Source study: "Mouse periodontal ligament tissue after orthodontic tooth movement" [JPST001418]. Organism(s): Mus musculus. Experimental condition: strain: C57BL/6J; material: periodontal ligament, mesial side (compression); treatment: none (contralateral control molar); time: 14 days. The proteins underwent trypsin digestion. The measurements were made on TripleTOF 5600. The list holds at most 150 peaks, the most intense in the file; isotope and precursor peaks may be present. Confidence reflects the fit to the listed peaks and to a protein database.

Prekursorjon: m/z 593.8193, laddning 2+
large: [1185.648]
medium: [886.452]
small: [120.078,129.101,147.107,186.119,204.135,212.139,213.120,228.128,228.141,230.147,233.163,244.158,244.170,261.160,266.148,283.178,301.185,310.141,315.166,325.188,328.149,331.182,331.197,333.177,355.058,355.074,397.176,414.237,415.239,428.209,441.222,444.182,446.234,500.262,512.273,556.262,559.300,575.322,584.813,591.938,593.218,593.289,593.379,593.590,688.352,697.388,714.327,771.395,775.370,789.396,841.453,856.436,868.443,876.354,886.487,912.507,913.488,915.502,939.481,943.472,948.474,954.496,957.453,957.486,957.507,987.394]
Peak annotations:
* 244.170 = y2 +PK
* 331.197 = y3 +S
* 559.300 = y5 +ID
* 688.352 = y6 +E
* 789.396 = y7 +T
* 886.452 = y8 +P
* 957.486 = y9 +A
* 230.147 = b2 +TK
* 301.185 = b3 +A
* 856.436 = b8
* 943.472 = b9 +S
* 129.101 = y1-H2O
* 428.209 = y4-H2O
* 771.395 = y7-H2O
* 868.443 = y8-H2O
* 939.481 = y9-H2O
* 212.139 = b2-H2O
* 213.120 = b2-NH3
* 283.178 = b3-H2O
* 584.813 = parent-H2O++
* 310.141 = int PTE-H2O
* 328.149 = int PTE
* 556.262 = int PTEID
Assignment: TKAPTEIDSPK
Reliability: secure
Theoretical neutral mass: 1185.6241 Da
Precursor mass error: -0.1 ppm
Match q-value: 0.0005
From protein: Tenascin-N (Tnn, Q80Z71)